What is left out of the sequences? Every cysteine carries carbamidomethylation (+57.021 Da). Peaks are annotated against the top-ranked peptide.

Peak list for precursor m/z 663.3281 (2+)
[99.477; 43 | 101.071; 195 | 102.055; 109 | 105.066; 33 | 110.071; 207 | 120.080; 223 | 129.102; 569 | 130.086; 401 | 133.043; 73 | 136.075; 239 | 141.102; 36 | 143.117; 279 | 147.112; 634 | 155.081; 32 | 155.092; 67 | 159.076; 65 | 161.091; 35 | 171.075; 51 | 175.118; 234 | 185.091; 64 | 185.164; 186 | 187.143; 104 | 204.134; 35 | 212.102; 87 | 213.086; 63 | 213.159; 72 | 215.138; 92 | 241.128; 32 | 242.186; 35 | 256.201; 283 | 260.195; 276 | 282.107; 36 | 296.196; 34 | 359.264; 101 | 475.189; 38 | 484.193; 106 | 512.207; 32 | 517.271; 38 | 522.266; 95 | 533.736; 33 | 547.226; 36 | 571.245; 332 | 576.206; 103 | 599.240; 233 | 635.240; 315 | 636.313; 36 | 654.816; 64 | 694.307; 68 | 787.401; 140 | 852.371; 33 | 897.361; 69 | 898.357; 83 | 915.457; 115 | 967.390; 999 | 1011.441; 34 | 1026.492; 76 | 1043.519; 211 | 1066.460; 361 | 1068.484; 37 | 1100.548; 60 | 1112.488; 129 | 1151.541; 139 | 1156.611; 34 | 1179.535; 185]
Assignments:
m/z 147.112: y1+
m/z 260.195: y2+
m/z 359.264: y3+
m/z 1068.484: y9+
m/z 547.226: b4+
m/z 694.307: b5+
m/z 852.371: b7+
m/z 967.390: b8+
m/z 484.193: b8++
m/z 1066.460: b9+
m/z 533.736: b9++
m/z 1179.535: b10+
m/z 129.102: y1-H2O+
m/z 130.086: y1-NH3+
m/z 242.186: y2-H2O+
m/z 241.128: b2-NH3+
m/z 475.189: b8-H2O++
m/z 1151.541: a10+
m/z 654.816: precursor-NH3++
m/z 102.055: imm(E)
m/z 120.080: imm(F)
m/z 133.043: imm(C(cam))
Peptide candidates: {"TRCEFTGDVLK": "99%"}
PTMs: only the fixed ones
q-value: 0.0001
Protein match: Vacuolar proton pump subunit B (PHATRDRAFT_24978, B7FQQ8)
Position in protein: 96-106
Stretches of unproven order: T1-R2, C3-E4, T6-G7

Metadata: Taxonomy: Phaeodactylum tricornutum. Sample conditions: material: cells. The proteins were cleaved with trypsin. Spectra from Q Exactive Plus.